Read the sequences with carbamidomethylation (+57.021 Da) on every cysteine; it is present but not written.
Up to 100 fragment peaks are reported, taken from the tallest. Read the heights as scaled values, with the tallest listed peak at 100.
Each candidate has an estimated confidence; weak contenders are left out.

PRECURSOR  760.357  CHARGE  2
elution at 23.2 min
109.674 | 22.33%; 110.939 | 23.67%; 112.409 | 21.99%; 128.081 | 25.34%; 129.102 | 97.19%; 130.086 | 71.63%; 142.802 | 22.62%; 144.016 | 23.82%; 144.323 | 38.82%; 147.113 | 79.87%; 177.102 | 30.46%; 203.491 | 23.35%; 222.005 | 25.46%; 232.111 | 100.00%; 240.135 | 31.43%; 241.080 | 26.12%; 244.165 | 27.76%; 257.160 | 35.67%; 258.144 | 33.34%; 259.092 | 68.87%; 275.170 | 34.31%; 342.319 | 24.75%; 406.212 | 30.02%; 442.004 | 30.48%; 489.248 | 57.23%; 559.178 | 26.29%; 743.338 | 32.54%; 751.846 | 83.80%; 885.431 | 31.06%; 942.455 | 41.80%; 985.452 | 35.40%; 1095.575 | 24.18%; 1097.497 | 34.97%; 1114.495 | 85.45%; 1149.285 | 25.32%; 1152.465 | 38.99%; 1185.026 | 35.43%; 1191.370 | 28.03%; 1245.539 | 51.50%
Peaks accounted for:
129.102: y1-H2O
130.086: y1-NH3
147.113: y1
241.080: b2-H2O
257.160: y2-H2O
258.144: y2-NH3
259.092: b2
275.170: y2
406.212: y3
751.846: precursor-NH3^2
985.452: b8
1114.495: b9
1245.539: b10
Call: EELEQREAEMQK (confidence 0.90)
Matched intensity: 46% | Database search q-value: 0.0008 | Organism: Sparus aurata | Neutral mass: 1518.699 Da

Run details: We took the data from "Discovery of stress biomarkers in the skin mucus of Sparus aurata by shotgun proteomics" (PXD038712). Material from Sparus aurata was analysed. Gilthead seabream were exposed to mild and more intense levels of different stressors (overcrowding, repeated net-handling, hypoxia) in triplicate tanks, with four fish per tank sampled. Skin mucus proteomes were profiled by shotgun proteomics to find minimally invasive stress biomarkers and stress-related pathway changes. Sample details: material: skin mucus; treatment: hypoxia. Digest: trypsin. Run on Q Exactive.